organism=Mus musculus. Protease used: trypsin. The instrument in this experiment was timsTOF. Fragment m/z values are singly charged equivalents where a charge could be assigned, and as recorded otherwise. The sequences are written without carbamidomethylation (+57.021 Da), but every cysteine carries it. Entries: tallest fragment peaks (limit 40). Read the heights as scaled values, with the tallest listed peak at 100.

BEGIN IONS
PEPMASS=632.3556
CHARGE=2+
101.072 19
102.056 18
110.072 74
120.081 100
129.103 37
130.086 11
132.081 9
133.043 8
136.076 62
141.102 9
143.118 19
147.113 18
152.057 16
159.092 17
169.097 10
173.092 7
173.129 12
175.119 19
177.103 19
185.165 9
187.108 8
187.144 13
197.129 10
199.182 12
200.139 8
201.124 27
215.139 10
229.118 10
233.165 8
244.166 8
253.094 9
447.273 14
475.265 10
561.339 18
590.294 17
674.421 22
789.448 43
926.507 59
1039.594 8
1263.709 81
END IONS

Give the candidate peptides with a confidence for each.
[Gln->pyro-Glu]-QLLHDLSVLSR
Probability correct: 99%

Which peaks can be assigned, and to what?
- 101.072: imm. Q
- 110.072: imm. H
- 175.119: y1
- 197.129: a2
- 447.273: a4
- 475.265: b4
- 561.339: y5
- 590.294: b5
- 674.421: y6
- 789.448: y7
- 926.507: y8
- 1039.594: y9
- 1263.709: prec

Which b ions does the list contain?
b4 and b5.